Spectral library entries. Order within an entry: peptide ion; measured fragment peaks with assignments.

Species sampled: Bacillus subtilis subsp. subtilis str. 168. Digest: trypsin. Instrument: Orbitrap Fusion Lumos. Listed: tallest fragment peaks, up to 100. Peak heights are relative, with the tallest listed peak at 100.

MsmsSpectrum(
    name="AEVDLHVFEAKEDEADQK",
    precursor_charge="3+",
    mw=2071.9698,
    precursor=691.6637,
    ions=[(159.647, 10), (161.279, 10), (173.092, 40, "a2"), (173.442, 11), (175.145, 10), (178.278, 83), (178.283, 89), (179.331, 12), (184.150, 11), (200.139, 16), (201.087, 63, "b2"), (201.123, 23), (215.399, 11), (218.150, 61), (218.355, 12), (236.917, 11), (249.818, 13), (250.341, 13), (257.161, 27, "y2-H2O"), (258.145, 29, "y2-NH3"), (262.800, 13), (275.171, 40, "y2"), (283.984, 15), (292.543, 13), (317.981, 13), (331.234, 13), (335.062, 12), (353.027, 15), (375.506, 14), (401.206, 36), (513.777, 42), (517.243, 31, "y9++"), (517.943, 14), (523.278, 21), (557.329, 40), (614.336, 15), (624.971, 43, "y16+++"), (644.362, 23), (655.299, 18, "y11++"), (674.358, 15), (685.030, 32), (685.989, 15, "precursor-NH3+++"), (686.397, 57), (687.565, 18), (704.833, 24, "y12++"), (705.304, 27, "y6"), (758.403, 35), (764.396, 21, "b7"), (767.424, 16), (773.363, 36, "y13++"), (784.419, 26), (829.909, 16, "y14++"), (845.436, 52), (847.437, 16), (855.956, 29), (870.937, 24), (887.416, 27, "y15++"), (887.919, 59), (899.910, 100, "b16++"), (927.983, 27), (932.469, 84), (932.520, 18), (936.953, 44, "y16++"), (937.454, 82, "y16++ isotope"), (1026.547, 69), (1040.507, 24, "b9"), (1045.554, 37), (1111.539, 14, "b10"), (1130.896, 16), (1139.628, 16), (1231.618, 15), (1238.674, 17), (1245.247, 14), (1309.592, 18, "y11"), (1638.911, 15)]
)
Match confidence: firm

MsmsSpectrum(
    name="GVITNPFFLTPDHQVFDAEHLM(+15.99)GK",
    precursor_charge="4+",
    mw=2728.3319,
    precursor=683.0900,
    ions=[(157.097, 13, "b2"), (178.279, 3), (178.284, 11), (187.144, 6, "int IT-CO"), (197.128, 5, "int IT-H2O"), (212.103, 3, "int NP"), (215.139, 12, "int IT"), (216.097, 10, "int TN"), (217.133, 14, "int PF-CO"), (225.159, 5), (245.128, 14, "int PF"), (270.181, 16, "b3"), (311.171, 6, "int ITN-H2O"), (329.182, 5, "int ITN"), (342.144, 2), (351.169, 3, "y3"), (353.218, 6, "b4-H2O"), (359.171, 3, "int NPF"), (371.229, 12, "b4"), (392.197, 9, "y7-H2O++"), (401.200, 4, "y7++"), (422.239, 3), (429.089, 2), (440.250, 3), (450.234, 2), (464.253, 4, "y4"), (467.261, 8, "b5-H2O"), (485.272, 7, "b5"), (505.281, 3, "int PFFL"), (542.267, 3), (547.255, 4, "y14+++"), (547.924, 3), (562.275, 7), (562.525, 4), (580.939, 6, "y15+++"), (581.606, 3), (588.319, 2), (590.534, 3), (590.786, 4), (591.286, 5), (601.312, 3, "y5"), (606.329, 6, "int PFFLT"), (616.297, 2), (616.548, 4), (619.322, 3), (639.816, 5), (640.067, 2), (644.068, 23, "y22++++"), (644.318, 28, "y22++++ isotope"), (644.569, 24, "y22++++ 2nd isotope"), (667.655, 3, "y17+++"), (667.990, 4, "y17+++ isotope"), (672.336, 5), (674.583, 3), (678.040, 5), (678.587, 6, "precursor-H2O++++"), (678.836, 13, "precursor-NH3++++"), (679.087, 17, "precursor-NH3++++ isotope"), (714.341, 4, "y12++"), (714.841, 5, "y12++ isotope"), (717.012, 4), (720.370, 3, "b13++"), (727.696, 4), (743.025, 4), (749.029, 100, "y19+++"), (781.041, 3), (787.044, 33, "y20+++"), (801.392, 4, "y7"), (810.376, 3), (811.374, 3, "y14-H2O++"), (814.723, 3), (815.387, 6), (816.055, 4), (820.380, 31, "y14++"), (820.726, 43, "y21+++"), (823.415, 3), (824.720, 4), (835.897, 3), (838.904, 6, "y15-CH4SO++"), (852.417, 2, "y8-CH4SO"), (858.422, 49, "y22+++"), (858.934, 7), (870.904, 24, "y15++"), (895.442, 2, "y16-CH4SO++"), (897.426, 2), (916.418, 5, "y8"), (918.440, 4, "y16-H2O++"), (927.446, 19, "y16++"), (968.981, 4, "y17-CH4SO++"), (969.483, 6, "y17-CH4SO++ isotope"), (980.984, 3), (1000.980, 34, "y17++"), (1043.016, 2), (1051.367, 3), (1063.487, 8, "y9"), (1074.515, 8, "y18++"), (1123.041, 25, "y19++"), (1162.552, 4, "y10"), (1180.063, 7, "y20++"), (1639.756, 3, "y14")]
)
Match confidence: firm

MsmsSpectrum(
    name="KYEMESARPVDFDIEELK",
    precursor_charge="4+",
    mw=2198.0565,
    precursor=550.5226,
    ions=[(178.279, 14), (178.284, 3), (201.123, 35, "int DI-CO"), (215.139, 3), (229.118, 12, "int DI"), (260.197, 9, "y2"), (263.103, 8, "int DF"), (292.165, 2, "b2"), (308.172, 3), (316.187, 19, "y5++"), (319.173, 3), (341.149, 4, "b5++"), (344.145, 5), (371.229, 4, "y3-H2O"), (372.177, 3, "int IEE"), (373.700, 3, "y6++"), (389.239, 9, "y3"), (403.198, 2, "b3-H2O"), (421.208, 3, "b3"), (438.163, 3), (439.892, 3), (447.235, 8, "y7++"), (448.215, 3), (474.734, 3), (498.235, 8, "b8++"), (500.272, 6, "y4-H2O"), (507.788, 5), (512.610, 3), (518.282, 58, "y4"), (523.574, 3, "b13+++"), (541.277, 2), (541.516, 3), (545.539, 4), (545.792, 5), (546.018, 4, "precursor-H2O++++"), (546.041, 5), (546.270, 4, "precursor-NH3++++"), (552.249, 9, "b4"), (561.268, 2, "b14+++"), (572.310, 8), (574.251, 3, "int PVDFD"), (589.298, 2), (589.968, 2), (590.302, 3), (594.974, 2), (595.309, 4), (596.295, 12, "b10++"), (601.306, 6), (601.640, 8), (619.650, 8), (619.983, 15), (626.326, 2), (631.366, 37, "y5"), (633.642, 2), (644.802, 3, "b11-H2O++"), (645.302, 4, "b11-NH3++"), (646.335, 4), (647.354, 6), (652.340, 5), (653.809, 86, "b11++"), (657.679, 6), (658.008, 39), (658.342, 56), (659.333, 8), (681.291, 4, "b5"), (682.345, 3), (690.020, 2), (694.851, 7), (696.334, 4), (696.668, 9), (713.346, 3), (716.377, 2, "y12++"), (716.877, 3, "y12++ isotope"), (719.341, 2), (727.343, 30, "b12++"), (728.380, 2, "y6-H2O"), (730.353, 2), (737.356, 2), (746.393, 25, "y6"), (750.890, 3, "y13-H2O++"), (759.893, 17, "y13++"), (775.852, 8, "b13-H2O++"), (776.350, 9, "b13-NH3++"), (776.385, 5), (784.856, 100, "b13++"), (785.399, 3), (820.417, 2), (824.416, 5, "y14++"), (832.393, 2, "b14-H2O++"), (832.926, 3), (833.427, 3), (841.398, 7, "b14++"), (888.420, 3), (893.461, 3, "y7"), (970.441, 2, "b16++"), (1015.452, 3), (1063.488, 4), (1178.512, 2), (1277.549, 2), (1440.613, 2)]
)
Match confidence: firm

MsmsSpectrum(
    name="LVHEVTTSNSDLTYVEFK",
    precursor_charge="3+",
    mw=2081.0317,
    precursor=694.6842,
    ions=[(169.134, 6), (173.129, 22, "int VT-CO"), (178.280, 14), (197.128, 5, "int LT-H2O"), (201.123, 12, "int VT"), (202.082, 4, "int SN"), (215.139, 3, "int LT"), (268.166, 4), (294.181, 12, "y2"), (350.219, 4, "b3"), (366.177, 2, "int VHE"), (405.213, 4, "y3-H2O"), (423.224, 12, "y3"), (434.233, 2, "b8++"), (450.248, 4, "y7++"), (473.244, 3), (479.261, 5, "b4"), (482.249, 4, "b9-H2O++"), (491.254, 3, "b9++"), (493.230, 2, "int DLTY"), (522.293, 15, "y4"), (525.765, 3, "b10-H2O++"), (534.770, 10, "b10++"), (551.276, 3, "y9++"), (563.269, 3), (569.254, 2), (578.330, 10, "b5"), (583.279, 4, "b11-H2O++"), (583.772, 5, "b11-NH3++"), (587.310, 3), (587.350, 2), (592.284, 19, "b11++"), (608.300, 2, "y10++"), (618.298, 2), (622.306, 4), (628.309, 100), (634.303, 3), (634.829, 2), (638.359, 2), (639.820, 2, "b12-H2O++"), (640.317, 3, "b12-NH3++"), (640.816, 3, "b12-NH3++ isotope"), (643.853, 3), (648.826, 9, "b12++"), (652.316, 2), (661.368, 2, "b6-H2O"), (668.331, 2, "y5-NH3"), (679.378, 7, "b6"), (681.831, 2), (682.677, 4), (683.009, 8), (683.308, 2), (685.356, 32, "y5"), (688.681, 19, "precursor-H2O+++"), (688.713, 3), (689.015, 33, "precursor-NH3+++"), (690.843, 4, "b13-NH3++"), (699.349, 8, "b13++"), (700.393, 2), (727.414, 3), (744.404, 3), (751.838, 6), (762.363, 2), (762.415, 9, "b7-H2O"), (771.875, 3, "b14-H2O++"), (780.426, 6, "b7"), (781.381, 3), (786.403, 52, "y6"), (800.453, 3), (800.954, 5), (808.382, 4), (830.916, 2), (831.435, 5), (835.969, 4), (843.899, 18), (849.446, 7, "b8-H2O"), (867.458, 6, "b8"), (877.381, 2), (884.956, 2), (893.435, 3), (893.935, 5), (899.487, 19, "y7"), (920.504, 2), (941.960, 54), (942.399, 4), (943.417, 2), (957.033, 3), (963.490, 2, "b9-H2O"), (971.406, 2), (981.500, 4, "b9"), (1000.440, 3), (1014.514, 21, "y8"), (1083.536, 3, "y9-H2O"), (1101.547, 12, "y9"), (1137.504, 2), (1166.535, 4, "b11-NH3"), (1173.612, 2), (1183.560, 13, "b11"), (1215.590, 4, "y10"), (1252.528, 2)]
)
Match confidence: firm